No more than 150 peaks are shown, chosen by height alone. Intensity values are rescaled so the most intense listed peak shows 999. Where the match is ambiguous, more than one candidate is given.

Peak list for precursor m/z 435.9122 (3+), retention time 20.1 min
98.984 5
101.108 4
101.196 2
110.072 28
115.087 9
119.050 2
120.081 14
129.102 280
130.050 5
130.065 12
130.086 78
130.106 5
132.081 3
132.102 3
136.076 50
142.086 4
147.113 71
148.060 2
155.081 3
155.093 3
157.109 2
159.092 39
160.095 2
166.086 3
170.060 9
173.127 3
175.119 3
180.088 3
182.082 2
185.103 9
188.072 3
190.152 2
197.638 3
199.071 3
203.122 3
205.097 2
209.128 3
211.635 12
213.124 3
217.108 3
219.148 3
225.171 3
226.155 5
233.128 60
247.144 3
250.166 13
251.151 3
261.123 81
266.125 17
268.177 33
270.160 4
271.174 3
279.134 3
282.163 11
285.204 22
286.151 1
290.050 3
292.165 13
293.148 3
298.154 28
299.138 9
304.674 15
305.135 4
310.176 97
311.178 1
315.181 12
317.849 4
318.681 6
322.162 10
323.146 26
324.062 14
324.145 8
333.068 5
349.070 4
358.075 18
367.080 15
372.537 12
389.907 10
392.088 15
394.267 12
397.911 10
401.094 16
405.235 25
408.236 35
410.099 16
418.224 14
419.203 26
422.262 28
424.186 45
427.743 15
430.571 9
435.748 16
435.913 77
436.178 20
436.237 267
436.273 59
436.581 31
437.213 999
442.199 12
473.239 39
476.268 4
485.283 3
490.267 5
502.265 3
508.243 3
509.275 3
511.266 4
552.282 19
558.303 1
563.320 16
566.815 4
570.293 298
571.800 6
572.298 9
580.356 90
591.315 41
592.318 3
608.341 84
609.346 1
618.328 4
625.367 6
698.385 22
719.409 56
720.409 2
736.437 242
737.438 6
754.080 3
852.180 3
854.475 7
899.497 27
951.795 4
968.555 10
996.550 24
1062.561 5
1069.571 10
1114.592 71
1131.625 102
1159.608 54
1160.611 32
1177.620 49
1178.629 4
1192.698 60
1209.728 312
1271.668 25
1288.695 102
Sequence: KRHWKPYYK, probability 0.99
Molecular formula: C64H92N18O12
Calculated monoisotopic mass: 1304.7142 Da
Protein: Protein HEXIM1 (HEXIM1, O94992)
Residues: 161-169
Species: Homo sapiens
Precursor neutral mass: 1304.715 Da
Stretches of unproven order: none
Interpreted peaks: 101.108 [a1] | 110.072 [H immonium] | 129.102 [y1-H2O] | 130.086 [y1-NH3] | 136.076 [Y immonium] | 147.113 [y1] | 159.092 [W immonium] | 160.095 [W immonium M+1] | 203.122 [b3-NH3++] | 211.635 [b3++] | 226.155 [internal KP] | 233.128 [internal PY-CO] | 261.123 [internal PY] | 268.177 [b2-NH3] | 285.204 [b2] | 292.165 [y2-H2O] | 293.148 [y2-NH3] | 304.674 [b4++] | 310.176 [y2] | 311.178 [y2 M+1] | 315.181 [internal WK] | 324.145 [internal HW] | 394.267 [a3] | 405.235 [b3-NH3] | 422.262 [b3] | 424.186 [internal PYY] | 435.913 [prec+++] | 473.239 [y3] | 490.267 [b7-NH3++] | 511.266 [y7++] | 552.282 [y4-H2O] | 570.293 [y4] | 571.800 [b8-NH3++] | 591.315 [b4-NH3] | 592.318 [b4-NH3 M+1] | 608.341 [b4] | 609.346 [b4 M+1] | 698.385 [y5] | 719.409 [b5-NH3] | 720.409 [b5-NH3 M+1] | 736.437 [b5] | 737.438 [b5 M+1] | 968.555 [a7] | 996.550 [b7] | 1131.625 [a8] | 1159.608 [b8] | 1160.611 [b8 M+1] | 1177.620 [y8] | 1178.629 [y8 M+1]

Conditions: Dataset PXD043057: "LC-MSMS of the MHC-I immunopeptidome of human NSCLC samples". Sample origin: Homo sapiens. Sample conditions: material: lung tumor tissue; clinical group: non-small cell lung carcinoma; extract: MHC class I immunoprecipitation (W6/32), eluted peptides. Take into account that no protease digestion was applied to these peptides. Instrument: orbitrap.